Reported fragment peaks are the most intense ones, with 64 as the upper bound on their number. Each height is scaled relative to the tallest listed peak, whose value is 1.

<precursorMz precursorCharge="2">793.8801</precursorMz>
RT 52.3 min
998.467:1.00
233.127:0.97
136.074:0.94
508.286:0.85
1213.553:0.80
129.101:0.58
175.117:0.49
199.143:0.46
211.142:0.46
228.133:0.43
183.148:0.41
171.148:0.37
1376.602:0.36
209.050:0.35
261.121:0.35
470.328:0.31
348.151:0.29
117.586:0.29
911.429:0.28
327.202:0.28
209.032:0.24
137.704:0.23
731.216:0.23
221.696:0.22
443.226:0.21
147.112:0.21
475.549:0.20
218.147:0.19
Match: LPYSQSGQW(diox)GYLR [85%]
Modified residues: dioxidation on W9; Chemical formula: C72H103N19O22; Error: -4.3 ppm; Share of listed intensity explained: 62%; Bonds covered: 6 of 12; Order not shown by the fragments: L1-P2, S4-Q5, G7-W9, G10-L12
Assigned peaks:
998.467:1.00 y8
233.127:0.97 internal PY-28
136.074:0.94 immonium Y
508.286:0.85 y4
1213.553:0.80 y10
129.101:0.58 ?
175.117:0.49 y1
199.143:0.46 ?
211.142:0.46 b2
228.133:0.43 ?
183.148:0.41 a2
171.148:0.37 ?
1376.602:0.36 y11
209.050:0.35 ?
261.121:0.35 internal PY
470.328:0.31 ?
348.151:0.29 internal PYS
117.586:0.29 ?
911.429:0.28 y7
327.202:0.28 ?
209.032:0.24 ?
137.704:0.23 ?
731.216:0.23 ?
221.696:0.22 ?
443.226:0.21 b4-18
147.112:0.21 ?
475.549:0.20 ?
218.147:0.19 ?

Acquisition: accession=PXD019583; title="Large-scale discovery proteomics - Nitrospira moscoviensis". Organism: Nitrospira moscoviensis. Experimental condition: run type: fraction series; strain: M-1; genome: NZ_CP011801.1; material: cells; medium: NOB mineral salts medium with nitrite; setting: membrane bioreactor, steady state; extract: soluble protein fraction, high pH reversed-phase fractionated; fraction: high pH fraction 4. Digestion enzyme: trypsin. The measurements were made on Q Exactive.